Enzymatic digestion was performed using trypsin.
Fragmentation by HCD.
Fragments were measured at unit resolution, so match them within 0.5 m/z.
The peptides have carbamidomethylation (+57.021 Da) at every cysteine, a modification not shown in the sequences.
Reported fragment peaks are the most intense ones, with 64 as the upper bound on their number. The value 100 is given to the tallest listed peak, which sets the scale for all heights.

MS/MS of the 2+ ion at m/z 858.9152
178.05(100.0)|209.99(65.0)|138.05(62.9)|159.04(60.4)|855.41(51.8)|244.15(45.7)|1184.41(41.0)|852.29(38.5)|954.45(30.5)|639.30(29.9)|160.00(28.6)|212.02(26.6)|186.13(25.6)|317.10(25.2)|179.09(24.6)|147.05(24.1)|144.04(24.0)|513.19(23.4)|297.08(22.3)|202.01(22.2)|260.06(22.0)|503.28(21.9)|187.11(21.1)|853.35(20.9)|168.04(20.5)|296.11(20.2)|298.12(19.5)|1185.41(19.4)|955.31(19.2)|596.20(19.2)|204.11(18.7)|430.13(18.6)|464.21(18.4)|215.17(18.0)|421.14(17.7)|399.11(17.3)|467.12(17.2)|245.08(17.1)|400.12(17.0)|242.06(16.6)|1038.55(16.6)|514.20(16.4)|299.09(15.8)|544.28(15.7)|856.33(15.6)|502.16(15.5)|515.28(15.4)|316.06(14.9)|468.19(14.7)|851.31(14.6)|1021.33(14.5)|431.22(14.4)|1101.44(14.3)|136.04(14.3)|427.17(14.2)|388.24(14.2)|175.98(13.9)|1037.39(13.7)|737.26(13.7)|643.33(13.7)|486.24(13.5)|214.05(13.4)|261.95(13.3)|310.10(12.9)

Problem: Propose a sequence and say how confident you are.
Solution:
1) SVNSDLM[Oxidation]VTDHNGAIK | very strong

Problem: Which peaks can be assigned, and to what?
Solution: 147.05: y1+, 159.04: a2+, 187.11: b2+, 242.06: y2-H2O+, 260.06: y2+, 388.24: y4+, 486.24: b5-NH3+, 502.16: y5+, 503.28: b5+, 639.30: y6+, 855.41: y8+, 856.33: y8+ 13C, 954.45: y9+, 955.31: y9+ 13C, 1101.44: y10+

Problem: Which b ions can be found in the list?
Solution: b2 and b5.